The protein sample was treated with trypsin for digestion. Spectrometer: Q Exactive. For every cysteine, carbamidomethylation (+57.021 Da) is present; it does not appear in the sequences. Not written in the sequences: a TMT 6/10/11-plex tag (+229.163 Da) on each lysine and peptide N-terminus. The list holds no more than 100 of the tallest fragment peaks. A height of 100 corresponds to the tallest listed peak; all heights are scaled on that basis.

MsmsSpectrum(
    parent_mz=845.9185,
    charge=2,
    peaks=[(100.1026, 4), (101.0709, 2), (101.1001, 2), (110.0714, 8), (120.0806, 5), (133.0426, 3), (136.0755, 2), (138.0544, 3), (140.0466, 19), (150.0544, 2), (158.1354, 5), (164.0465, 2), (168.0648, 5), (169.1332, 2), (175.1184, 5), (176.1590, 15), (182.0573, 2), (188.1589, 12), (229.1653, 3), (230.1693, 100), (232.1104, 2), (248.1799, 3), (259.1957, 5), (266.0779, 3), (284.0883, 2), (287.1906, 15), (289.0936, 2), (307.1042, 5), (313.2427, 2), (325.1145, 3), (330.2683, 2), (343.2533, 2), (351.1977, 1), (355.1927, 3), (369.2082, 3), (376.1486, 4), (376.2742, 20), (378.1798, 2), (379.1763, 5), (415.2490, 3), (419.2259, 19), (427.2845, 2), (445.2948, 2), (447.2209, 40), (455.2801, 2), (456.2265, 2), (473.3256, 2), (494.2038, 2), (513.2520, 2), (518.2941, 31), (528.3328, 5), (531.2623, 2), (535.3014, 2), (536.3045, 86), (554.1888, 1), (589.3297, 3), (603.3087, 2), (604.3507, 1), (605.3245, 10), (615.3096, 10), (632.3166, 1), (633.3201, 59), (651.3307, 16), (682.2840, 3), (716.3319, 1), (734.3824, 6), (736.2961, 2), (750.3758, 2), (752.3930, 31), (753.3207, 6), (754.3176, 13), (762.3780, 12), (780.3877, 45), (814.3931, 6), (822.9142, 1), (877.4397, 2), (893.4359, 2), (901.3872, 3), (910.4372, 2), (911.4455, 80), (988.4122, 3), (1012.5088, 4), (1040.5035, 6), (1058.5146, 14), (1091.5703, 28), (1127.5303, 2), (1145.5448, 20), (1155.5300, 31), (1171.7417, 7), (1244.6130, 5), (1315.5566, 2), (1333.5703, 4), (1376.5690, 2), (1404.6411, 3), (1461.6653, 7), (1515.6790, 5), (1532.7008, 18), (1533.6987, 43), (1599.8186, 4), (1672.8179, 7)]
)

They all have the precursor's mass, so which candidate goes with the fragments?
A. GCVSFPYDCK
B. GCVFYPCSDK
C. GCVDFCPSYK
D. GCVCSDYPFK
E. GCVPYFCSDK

A

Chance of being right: 0.99
Interpreted peaks: 120.08: F immonium | 133.04: C(cam) immonium | 136.08: Y immonium | 230.17: intact tag | 259.20: a1 | 287.19: b1 | 376.15: int(PYD) | 376.27: y1 | 419.23: a2 | 447.22: b2 | 456.23: y5^2 | 494.20: int(CVSF) | 518.29: a3 | 536.30: y2 | 605.32: a4 | 615.31: b4-H2O | 633.32: b4 | 651.33: y3 | 752.39: a5 | 762.38: b5-H2O | 780.39: b5 | 814.39: y4 | 877.44: b6 | 893.44: y5-H2O | 911.45: y5 | 1012.51: a7 | 1040.50: b7 | 1058.51: y6 | 1127.53: y7-H2O | 1145.54: y7 | 1155.53: b8 | 1244.61: y8 | 1315.56: b9 | 1404.64: y9